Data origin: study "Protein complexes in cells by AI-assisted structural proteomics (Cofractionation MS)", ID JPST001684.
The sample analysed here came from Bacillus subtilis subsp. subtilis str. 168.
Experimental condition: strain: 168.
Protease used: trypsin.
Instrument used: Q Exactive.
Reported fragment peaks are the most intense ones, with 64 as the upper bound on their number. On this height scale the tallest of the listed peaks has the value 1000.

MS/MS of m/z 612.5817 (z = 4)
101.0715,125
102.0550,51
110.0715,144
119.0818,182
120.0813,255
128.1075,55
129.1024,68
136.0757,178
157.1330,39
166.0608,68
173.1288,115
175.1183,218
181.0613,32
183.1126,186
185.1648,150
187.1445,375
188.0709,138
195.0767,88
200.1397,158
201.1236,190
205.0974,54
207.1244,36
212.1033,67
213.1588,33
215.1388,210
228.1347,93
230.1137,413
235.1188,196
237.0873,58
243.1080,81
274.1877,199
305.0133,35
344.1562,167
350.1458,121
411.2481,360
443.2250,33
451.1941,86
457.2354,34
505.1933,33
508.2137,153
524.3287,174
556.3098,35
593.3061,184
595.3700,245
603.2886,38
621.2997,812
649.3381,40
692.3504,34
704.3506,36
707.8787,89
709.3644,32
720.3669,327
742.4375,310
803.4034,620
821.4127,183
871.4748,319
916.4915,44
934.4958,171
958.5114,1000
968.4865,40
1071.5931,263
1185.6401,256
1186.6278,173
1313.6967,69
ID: PHDTGLVTLVTQNLSEFALHVR
Estimated probability: 99%
Competing matches: none
Modified residues: none
Formula: C109H175N31O33
Monoisotopic mass: 2446.2969 Da
Error: +0.3 ppm
Intensity explained: 87%
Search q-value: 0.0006
Protein's organism: Bacillus subtilis
Observed mass: 2446.298 Da
Interpreted peaks:
  958.5114 y8
  621.2997 b6
  803.4034 b8-18
  230.1137 int. TQ
  187.1445 int. TL-28
  411.2481 y3
  720.3669 b7
  871.4748 y7
  742.4375 y6
  1071.5931 y9
  1185.6401 y10
  120.0813 Imm-F
  595.3700 y5
  175.1183 y1
  215.1388 int. TL
  274.1877 y2
  235.1188 b2
  201.1236 int. VT
  183.1126 int. VT-18
  593.3061 a6
  821.4127 b8
  524.3287 y4
  934.4958 b9
  344.1562 int. TQN
  200.1397 int. NL-28
  508.2137 b5
  185.1648 int. LV-28
  110.0715 Imm-H
  101.0715 Imm-Q
  350.1458 b3
  173.1288 int. VT-28
  228.1347 int. NL
  707.8787 y12^2
  451.1941 b4
  243.1080 int. QN
  1313.6967 y11
  212.1033 int. TQ-18
  102.0550 Imm-E
  916.4915 b9-18
  603.2886 b6-18
  207.1244 a2
  213.1588 int. LV
  443.2250 int. VTQN